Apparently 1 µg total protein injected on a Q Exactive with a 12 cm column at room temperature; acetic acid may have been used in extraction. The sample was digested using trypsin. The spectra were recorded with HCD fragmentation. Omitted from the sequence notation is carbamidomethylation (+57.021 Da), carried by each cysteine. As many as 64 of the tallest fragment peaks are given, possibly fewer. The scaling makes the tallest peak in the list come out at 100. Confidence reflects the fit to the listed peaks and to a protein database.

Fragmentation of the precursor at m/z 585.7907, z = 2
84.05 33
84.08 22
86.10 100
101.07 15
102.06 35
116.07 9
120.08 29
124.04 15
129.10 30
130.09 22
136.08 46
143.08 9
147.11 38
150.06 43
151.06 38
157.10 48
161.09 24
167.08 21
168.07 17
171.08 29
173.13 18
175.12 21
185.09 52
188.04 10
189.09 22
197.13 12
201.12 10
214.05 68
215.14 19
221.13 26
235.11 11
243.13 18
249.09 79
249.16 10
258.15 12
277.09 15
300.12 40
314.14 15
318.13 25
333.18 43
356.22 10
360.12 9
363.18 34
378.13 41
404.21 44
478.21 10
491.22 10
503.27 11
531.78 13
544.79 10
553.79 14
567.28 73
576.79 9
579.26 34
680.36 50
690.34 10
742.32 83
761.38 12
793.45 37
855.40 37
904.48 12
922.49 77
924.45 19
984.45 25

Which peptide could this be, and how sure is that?
TM(ox)ELIYAGEK
Certainty: 0.99

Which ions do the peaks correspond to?
84.05 imm. E-18, 84.08 imm. K-17, 86.10 imm. L/I, 102.06 imm. E, 129.10 y1-18, 130.09 y1-17, 136.08 imm. Y, 147.11 y1, 185.09 b2-64, 249.09 b2, 258.15 y2-18, 314.14 b3-64, 333.18 y3, 356.22 internal-ELI, 360.12 b3-18, 378.13 b3, 404.21 y4, 491.22 b4, 553.79 p-64^2, 567.28 y5, 680.36 y6, 793.45 y7, 904.48 y8-18, 922.49 y8

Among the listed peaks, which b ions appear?
b2, b3 and b4.